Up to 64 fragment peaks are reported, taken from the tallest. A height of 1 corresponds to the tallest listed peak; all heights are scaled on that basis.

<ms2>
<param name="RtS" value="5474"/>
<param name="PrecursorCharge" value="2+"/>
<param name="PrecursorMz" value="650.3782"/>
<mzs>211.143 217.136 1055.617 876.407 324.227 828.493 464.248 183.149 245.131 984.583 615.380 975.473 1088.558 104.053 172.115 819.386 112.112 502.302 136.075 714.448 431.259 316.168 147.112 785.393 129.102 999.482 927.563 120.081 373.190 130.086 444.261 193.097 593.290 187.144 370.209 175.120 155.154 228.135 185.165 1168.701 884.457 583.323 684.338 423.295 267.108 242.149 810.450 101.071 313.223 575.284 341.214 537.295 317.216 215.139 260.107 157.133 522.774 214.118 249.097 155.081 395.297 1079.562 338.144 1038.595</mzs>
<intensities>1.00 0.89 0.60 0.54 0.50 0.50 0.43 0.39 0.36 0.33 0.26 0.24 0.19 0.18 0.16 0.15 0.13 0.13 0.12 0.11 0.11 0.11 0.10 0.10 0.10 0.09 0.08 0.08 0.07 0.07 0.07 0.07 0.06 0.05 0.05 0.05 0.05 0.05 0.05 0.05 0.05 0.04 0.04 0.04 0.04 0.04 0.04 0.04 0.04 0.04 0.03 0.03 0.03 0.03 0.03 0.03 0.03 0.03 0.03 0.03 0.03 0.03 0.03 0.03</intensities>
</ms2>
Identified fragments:
imm. M	104.053
y1-H2O	129.102
y1-NH3	130.086
y1	147.112
internal VN	214.118
a2	217.136
internal AGV	228.135
internal LAG	242.149
b2	245.131
b3	316.168
y3	317.216
internal GVNV	370.209
b4	373.190
y4	431.259
y5	502.302
y6	615.380
y7	714.448
y8	828.493
y9	927.563
y10	984.583
y11-NH3	1038.595
y11	1055.617
y12	1168.701
Plausible peptides:
1) MLAGVNVLANAVK: 99%
Chemical formula: C57H102N16O16S; Precursor error: +2.9 ppm; Source protein: Chaperonin GroEL (groL, A0A2T3H517)

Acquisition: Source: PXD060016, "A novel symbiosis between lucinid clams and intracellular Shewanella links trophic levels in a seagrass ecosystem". Sample conditions: organism: Loripes orbiculatus with symbionts (Candidatus Thiodiazotropha taylori, Shewanella sp.); material: gill tissue; setting: intertidal seagrass sediment. The digesting enzyme was trypsin. MS2 spectra: HCD, acquired on Q Exactive HF.